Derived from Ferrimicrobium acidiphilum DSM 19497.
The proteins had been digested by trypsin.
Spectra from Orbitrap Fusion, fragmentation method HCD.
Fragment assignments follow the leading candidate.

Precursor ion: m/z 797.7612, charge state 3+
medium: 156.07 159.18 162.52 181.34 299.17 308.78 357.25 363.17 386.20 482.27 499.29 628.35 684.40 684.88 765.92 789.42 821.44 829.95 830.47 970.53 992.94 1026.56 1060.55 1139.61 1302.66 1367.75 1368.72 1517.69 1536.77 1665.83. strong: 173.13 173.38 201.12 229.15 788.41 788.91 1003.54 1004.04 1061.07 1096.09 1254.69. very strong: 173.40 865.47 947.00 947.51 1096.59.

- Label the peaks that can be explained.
  173.13,a2
201.12,b2
229.15,y2
357.25,y3
363.17,internal YAQ
386.20,b4
482.27,b5-NH3
499.29,b5
684.40,y12^2
765.92,y13^2
821.44,y14-NH3^2
829.95,y14^2
865.47,y15^2
947.00,y16^2
947.51,y16^2 13C
970.53,y8
1003.54,y17^2
1004.04,y17^2 13C
1060.55,y18^2
1096.09,y19^2
1096.59,y19^2 13C
1254.69,y11
1367.75,y12

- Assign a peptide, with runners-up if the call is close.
  SLANLYAQYLGQVFTHEVKPL
Probability correct: 0.99
Lower-ranked matches: none found

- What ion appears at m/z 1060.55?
  That peak, m/z 1060.55, is y18^2: the last 18 residues (NLYAQYLGQVFTHEVKPL), charge 2+.

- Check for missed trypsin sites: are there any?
  Missed sites: 0.